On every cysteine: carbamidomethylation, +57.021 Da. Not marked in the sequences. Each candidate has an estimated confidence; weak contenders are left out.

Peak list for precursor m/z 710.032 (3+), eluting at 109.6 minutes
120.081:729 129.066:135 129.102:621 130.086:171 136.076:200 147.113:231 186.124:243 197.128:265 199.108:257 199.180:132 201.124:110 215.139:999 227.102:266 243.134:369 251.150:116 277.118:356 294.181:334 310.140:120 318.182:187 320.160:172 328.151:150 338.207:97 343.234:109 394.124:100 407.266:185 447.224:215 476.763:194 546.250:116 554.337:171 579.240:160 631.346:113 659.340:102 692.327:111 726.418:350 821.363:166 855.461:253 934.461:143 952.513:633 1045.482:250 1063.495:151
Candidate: EILEGKYDDLPETAFLFK
Confidence in the match: 99%
PTMs: none | Chemical formula: C100H150N20O31 | Theoretical neutral mass: 2127.0776 Da | Explained intensity: 75% | Observed mass: 2127.074 Da | Residues the ladder does not order: E1-I2, L3-D9, T13-A14
Peak assignments:
120.081 729 F immonium
129.066 135 ?
129.102 621 y1-H2O
130.086 171 y1-NH3
136.076 200 Y immonium
147.113 231 y1
186.124 243 internal GK
197.128 265 ?
199.108 257 internal PE-CO
199.180 132 ?
201.124 110 ?
215.139 999 a2
227.102 266 internal PE
243.134 369 b2
251.150 116 ?
277.118 356 ?
294.181 334 y2
310.140 120 internal PET-H2O
318.182 187 ?
320.160 172 internal TAF
328.151 150 internal PET
338.207 97 b3-H2O
343.234 109 ?
394.124 100 internal YDD
407.266 185 y3
447.224 215 ?
476.763 194 y8(2+)
546.250 116 ?
554.337 171 y4
579.240 160 ?
631.346 113 ?
659.340 102 internal PETAFL
692.327 111 ?
726.418 350 y6
821.363 166 ?
855.461 253 y7
934.461 143 ?
952.513 633 y8
1045.482 250 b9-H2O
1063.495 151 b9

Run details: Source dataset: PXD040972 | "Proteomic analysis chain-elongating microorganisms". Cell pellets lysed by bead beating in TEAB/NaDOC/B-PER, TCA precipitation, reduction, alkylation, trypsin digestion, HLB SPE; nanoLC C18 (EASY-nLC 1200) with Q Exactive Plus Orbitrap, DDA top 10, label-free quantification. The sample: organism: Clostridium kluyveri-dominated enrichment culture; material: cell pellet; medium: mineral medium. The protease here was trypsin. Fragmentation by HCD.